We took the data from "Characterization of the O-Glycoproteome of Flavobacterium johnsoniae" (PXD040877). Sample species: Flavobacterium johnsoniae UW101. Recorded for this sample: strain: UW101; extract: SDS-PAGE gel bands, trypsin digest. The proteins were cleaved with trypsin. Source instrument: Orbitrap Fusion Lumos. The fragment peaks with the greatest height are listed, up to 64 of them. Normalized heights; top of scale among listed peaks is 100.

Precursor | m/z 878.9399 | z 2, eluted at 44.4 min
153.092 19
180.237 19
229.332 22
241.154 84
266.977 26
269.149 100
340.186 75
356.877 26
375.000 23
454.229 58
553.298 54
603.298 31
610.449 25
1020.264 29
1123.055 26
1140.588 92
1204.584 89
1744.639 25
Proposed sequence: [Delta:H(2)C(2)]-ELANVPNM[Oxidation]EGLELASK
Confidence: uncertain
Also possible: none
Identified fragments:
a2: 241.154
b2: 269.149
b3: 340.186
b4: 454.229
b5: 553.298
y11-64: 1140.588
y11: 1204.584